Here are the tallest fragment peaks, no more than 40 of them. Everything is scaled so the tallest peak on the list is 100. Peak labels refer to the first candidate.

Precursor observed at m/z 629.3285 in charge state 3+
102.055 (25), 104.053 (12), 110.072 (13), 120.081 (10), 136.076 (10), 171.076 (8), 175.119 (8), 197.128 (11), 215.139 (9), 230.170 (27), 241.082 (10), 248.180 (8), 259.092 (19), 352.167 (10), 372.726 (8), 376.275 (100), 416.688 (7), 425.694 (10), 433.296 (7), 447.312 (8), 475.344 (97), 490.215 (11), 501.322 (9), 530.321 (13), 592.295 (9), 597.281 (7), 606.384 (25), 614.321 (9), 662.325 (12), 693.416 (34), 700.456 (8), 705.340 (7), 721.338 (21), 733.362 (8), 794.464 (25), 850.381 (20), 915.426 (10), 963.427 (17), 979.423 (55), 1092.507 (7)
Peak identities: 376.28 y1 +K(+229.16) | 475.34 y2 +V | 606.38 y3 +M | 693.42 y4 +S | 794.46 y5 +T | 592.30 b3 +(+229.16)-NM(+15.99)T | 721.34 b4 +E | 850.38 b5 +E | 979.42 b6 +E | 1092.51 b7 +I | 915.43 b6-CH4SO | 197.13 IT-H2O internal | 215.14 IT internal | 241.08 EE-H2O internal | 259.09 EE internal | 102.06 imm E | 104.05 imm M | 230.17 whole tag
Top candidate: (+229.16)-NM(+15.99)TEEEITSMVK(+229.16) - 0.99
Calculated monoisotopic mass: 1884.9578 Da
Backbone bonds with an ion: 9 of 11
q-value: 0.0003
Protein: Transcriptional regulator (DQK91_08620, A0A6P1ZL39)
Location: 20-31
Organism: Oceanidesulfovibrio marinus

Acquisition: Species: Oceanidesulfovibrio marinus. Sample details: run type: fraction series; strain: CS1; material: cells. Enzymatic digestion was performed using trypsin. How were the spectra acquired? On Q Exactive Plus, using HCD.